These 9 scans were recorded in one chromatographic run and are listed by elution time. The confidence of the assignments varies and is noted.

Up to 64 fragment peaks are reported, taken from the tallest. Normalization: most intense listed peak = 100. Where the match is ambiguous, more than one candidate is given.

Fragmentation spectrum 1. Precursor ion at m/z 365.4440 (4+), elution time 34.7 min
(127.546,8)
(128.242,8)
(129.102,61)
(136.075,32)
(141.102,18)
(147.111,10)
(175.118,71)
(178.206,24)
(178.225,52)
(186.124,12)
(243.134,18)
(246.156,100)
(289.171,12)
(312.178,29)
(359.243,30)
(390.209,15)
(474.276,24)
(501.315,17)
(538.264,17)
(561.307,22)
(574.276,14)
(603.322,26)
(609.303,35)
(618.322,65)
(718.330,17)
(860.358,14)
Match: IQEK(gg)KDEDIAR
Certainty: 60%
Not ruled out: IQEKK(gg)DEDIAR, 40%
Positional isomers that this scan does not fully resolve.
Taxon: Homo sapiens
Interpreted peaks (top candidate): 246.16 is y2, 175.12 is y1, 609.30 is y9++, 359.24 is y3, 474.28 is y4, 718.33 is y6

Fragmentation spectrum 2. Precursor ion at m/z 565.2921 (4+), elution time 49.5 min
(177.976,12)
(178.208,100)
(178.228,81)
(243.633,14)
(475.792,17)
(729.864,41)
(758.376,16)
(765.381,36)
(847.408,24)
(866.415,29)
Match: AAATIVAMAGTGPGK(gg)AGEGEKEK
Certainty: 50%
Not ruled out: AAATIVAMAGTGPGKAGEGEK(gg)EK, 5%
Positional isomers that this scan does not fully resolve.
Interpreted peaks (top candidate): 729.86 is y14++, 765.38 is y15++, 866.42 is y17++, 847.41 is y8, 758.38 is y7-H2O

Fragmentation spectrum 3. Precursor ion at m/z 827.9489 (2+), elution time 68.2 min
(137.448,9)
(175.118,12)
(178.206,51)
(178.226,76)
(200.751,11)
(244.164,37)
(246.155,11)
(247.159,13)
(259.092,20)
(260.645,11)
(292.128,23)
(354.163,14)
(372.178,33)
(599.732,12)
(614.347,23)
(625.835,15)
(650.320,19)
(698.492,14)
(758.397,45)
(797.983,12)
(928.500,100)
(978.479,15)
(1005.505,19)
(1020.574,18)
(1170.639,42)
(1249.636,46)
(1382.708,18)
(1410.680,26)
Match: EELLK(gg)VAGSPGWVR
Certainty: 99%
Not ruled out: none
Calculated mass: 1653.8839 Da
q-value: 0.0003
Taxon: Homo sapiens
Interpreted peaks: 928.50 is y9, 758.40 is y7, 1170.64 is y10, 372.18 is b3, 614.35 is y5, 259.09 is b2, 354.16 is b3-H2O, 175.12 is y1

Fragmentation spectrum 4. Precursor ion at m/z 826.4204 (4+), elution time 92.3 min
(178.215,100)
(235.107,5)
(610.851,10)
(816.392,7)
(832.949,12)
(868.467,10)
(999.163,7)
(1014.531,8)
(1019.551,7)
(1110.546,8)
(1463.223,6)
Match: FSLLSQHDISFYEALESDPLHK(gg)ELLEK
Certainty: 55%
Not ruled out: none
Interpreted peaks: 832.95 is y13++, 868.47 is y14++, 610.85 is y9++, 1014.53 is y16++, 1110.55 is b10-H2O, 235.11 is b2

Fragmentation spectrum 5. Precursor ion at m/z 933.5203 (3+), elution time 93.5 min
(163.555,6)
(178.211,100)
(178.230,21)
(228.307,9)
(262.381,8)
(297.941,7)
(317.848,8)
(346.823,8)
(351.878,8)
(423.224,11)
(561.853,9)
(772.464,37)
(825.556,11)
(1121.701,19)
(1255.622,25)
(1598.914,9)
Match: MIWWANKDPLPPLDPQAIK(gg)PILK
Certainty: 40%
Not ruled out: MIWWANKDPLPPLDPQAIKPILK(gg), 15%
Positional isomers that this scan does not fully resolve.
Interpreted peaks (top candidate): 772.46 is y13++, 1255.62 is b10, 1121.70 is y9, 825.56 is y6, 423.22 is int(DPLP)

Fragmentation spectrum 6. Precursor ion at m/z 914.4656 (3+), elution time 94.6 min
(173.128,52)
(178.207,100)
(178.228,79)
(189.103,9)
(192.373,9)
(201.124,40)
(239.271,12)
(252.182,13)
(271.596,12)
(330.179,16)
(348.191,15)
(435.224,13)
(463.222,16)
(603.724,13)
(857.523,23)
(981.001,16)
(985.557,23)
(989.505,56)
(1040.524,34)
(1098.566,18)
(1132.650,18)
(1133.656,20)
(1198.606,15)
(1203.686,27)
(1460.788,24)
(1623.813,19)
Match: SIFSLDTPEQYQEAFQK(gg)LQNIK
Certainty: 75%
Not ruled out: SIFSLDTPEQYQEAFQKLQNIK(gg), 10%
Positional isomers that this scan does not fully resolve.
Taxon: Homo sapiens
Interpreted peaks (top candidate): 989.51 is y15++, 173.13 is a2, 201.12 is b2, 1203.69 is y9, 1460.79 is y11, 857.52 is y6, 1133.66 is y8 M+1, 1132.65 is y8, 981.00 is y15-NH3++, 463.22 is int(FSLD), 330.18 is b3-H2O, 348.19 is b3, 435.22 is b4

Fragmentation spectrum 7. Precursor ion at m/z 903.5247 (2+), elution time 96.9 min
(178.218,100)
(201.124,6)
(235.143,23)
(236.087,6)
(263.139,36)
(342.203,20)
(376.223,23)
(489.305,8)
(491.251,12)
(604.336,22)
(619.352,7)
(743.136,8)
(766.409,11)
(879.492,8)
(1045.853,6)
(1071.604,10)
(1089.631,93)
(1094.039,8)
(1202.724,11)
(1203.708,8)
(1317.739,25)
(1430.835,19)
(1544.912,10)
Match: YVILDIPLLFETK(gg)K
Certainty: 98%
Not ruled out: none
Calculated mass: 1805.0339 Da
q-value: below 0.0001
Taxon: Homo sapiens
Interpreted peaks: 1089.63 is y8, 263.14 is b2, 1317.74 is y10, 376.22 is b3, 235.14 is a2, 604.34 is b5, 342.20 is int(ILD), 1430.84 is y11, 491.25 is int(LFET), 1202.72 is y9, 766.41 is y5, 879.49 is y6, 489.31 is b4

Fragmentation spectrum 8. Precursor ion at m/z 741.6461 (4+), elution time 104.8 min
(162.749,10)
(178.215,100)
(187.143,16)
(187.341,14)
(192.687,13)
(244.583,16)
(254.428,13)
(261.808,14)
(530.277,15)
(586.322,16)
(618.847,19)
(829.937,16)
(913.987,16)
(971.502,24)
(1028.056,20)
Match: YTVFGK(gg)VIDGLETLDELEKLPVNEK
Certainty: 60%
Not ruled out: none
Interpreted peaks: 971.50 is y17++, 1028.06 is y18++, 913.99 is y16++, 586.32 is y5

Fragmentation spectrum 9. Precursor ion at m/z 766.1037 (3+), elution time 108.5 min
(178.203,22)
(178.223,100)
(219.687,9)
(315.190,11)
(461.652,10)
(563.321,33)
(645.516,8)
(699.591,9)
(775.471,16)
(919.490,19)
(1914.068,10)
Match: K(gg)TYIGEIFTQILVLPYVGK
Certainty: 60%
Not ruled out: none
Interpreted peaks: 563.32 is y5, 919.49 is b7, 775.47 is y7

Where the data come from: Derived from Homo sapiens. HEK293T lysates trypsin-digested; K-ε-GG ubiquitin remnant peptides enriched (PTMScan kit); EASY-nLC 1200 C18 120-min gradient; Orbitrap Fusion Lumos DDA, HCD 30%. Sample details: strain: HEK293T; material: cells; genotype: mysterin wild type overexpression; extract: K-ε-GG ubiquitin remnant peptide enrichment. The peptides come from proteins digested with trypsin. Fragmentation: HCD; instrument: Orbitrap Fusion Lumos.